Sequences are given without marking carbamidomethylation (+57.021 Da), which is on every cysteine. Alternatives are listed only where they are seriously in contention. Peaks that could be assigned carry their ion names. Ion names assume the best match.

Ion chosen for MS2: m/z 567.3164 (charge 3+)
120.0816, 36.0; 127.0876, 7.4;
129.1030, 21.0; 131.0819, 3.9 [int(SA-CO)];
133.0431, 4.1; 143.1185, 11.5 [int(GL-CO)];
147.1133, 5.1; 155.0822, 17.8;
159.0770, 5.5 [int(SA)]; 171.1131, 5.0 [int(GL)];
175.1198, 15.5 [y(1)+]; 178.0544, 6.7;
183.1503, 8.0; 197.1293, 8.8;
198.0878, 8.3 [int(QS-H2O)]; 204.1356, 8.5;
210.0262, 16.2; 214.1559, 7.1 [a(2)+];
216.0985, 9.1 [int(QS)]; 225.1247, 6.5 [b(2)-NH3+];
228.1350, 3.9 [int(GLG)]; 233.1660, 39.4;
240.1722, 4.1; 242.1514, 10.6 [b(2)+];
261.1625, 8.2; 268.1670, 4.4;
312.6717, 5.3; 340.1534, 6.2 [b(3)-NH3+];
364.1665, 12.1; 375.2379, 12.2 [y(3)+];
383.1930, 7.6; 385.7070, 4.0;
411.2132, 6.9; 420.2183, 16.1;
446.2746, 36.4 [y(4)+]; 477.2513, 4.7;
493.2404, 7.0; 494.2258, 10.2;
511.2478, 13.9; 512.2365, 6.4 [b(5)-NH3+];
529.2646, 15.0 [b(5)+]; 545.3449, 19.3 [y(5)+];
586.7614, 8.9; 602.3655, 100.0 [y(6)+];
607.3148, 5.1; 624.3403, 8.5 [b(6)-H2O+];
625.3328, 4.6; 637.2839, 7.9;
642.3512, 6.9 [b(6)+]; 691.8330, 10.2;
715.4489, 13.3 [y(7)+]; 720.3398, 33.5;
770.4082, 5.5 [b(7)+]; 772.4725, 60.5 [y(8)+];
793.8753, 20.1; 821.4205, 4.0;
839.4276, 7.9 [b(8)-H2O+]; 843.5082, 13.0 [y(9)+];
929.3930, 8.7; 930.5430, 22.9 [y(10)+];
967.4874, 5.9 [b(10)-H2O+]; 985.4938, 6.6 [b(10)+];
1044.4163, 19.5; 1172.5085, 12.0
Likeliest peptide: QLDATLQSAGLGVASIR (99%)
Modifications: none; Molecular formula: C72H126N22O25; Error: +0.5 ppm; Explained intensity: 51%; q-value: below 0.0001
Probable second peptide in the scan: IFGPIKDYECLCGK/3 at m/z 567.28, with 147.1133 = y(1)+; 204.1356 = y(2)+; 261.1625 = b(2)+; 364.1665 = y(3)+; 477.2513 = y(4)+; 637.2839 = y(5)+; 929.3930 = y(7)+; 1044.4163 = y(8)+; 1172.5085 = y(9)+

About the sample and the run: Peptides were generated by digestion with trypsin. MS instrument: Q Exactive.